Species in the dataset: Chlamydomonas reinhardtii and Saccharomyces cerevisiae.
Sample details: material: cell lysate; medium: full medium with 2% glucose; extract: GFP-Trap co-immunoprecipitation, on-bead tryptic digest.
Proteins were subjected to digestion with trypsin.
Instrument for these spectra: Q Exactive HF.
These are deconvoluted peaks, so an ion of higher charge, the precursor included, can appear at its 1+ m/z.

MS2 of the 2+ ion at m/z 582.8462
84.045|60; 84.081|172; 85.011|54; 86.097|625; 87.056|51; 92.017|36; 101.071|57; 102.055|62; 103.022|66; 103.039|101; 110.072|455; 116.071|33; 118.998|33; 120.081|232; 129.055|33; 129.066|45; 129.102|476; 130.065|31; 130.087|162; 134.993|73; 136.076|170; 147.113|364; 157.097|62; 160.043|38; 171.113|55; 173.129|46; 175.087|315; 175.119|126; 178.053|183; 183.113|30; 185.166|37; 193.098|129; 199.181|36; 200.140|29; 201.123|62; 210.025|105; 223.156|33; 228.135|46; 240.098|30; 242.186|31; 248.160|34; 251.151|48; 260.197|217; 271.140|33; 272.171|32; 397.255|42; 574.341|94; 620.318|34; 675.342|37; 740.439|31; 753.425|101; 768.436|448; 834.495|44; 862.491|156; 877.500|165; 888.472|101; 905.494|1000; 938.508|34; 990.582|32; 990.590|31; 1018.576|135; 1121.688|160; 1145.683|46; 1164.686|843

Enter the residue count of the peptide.
Residue count: 9.

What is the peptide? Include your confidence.
(+43.01)-LNLRVEHIK (fairly confident, 90%)

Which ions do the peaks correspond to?
y1 = 147.113, y2 = 260.197, y3 = 397.255, b1 = 157.097, b2 = 271.140, b6 = 768.436, b7 = 905.494, b8 = 1018.576, y1-17 = 130.087, y2-18 = 242.186, y8-18 = 990.582, b7-17 = 888.472, a1 = 129.102, a6 = 740.439, a7 = 877.500, precursor = 1164.686, internal NL-28 = 200.140, internal HI-28 = 223.156, internal NL = 228.135, internal HI = 251.151, immonium E-18 = 84.045, immonium K-17 = 84.081, immonium L/I = 86.097, immonium N = 87.056, immonium E = 102.055, immonium H = 110.072

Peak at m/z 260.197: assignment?
What appears at m/z 260.197 is y2, namely the last 2 residues (IK), charge 1+.

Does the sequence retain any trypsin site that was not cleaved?
1 skipped, after R4.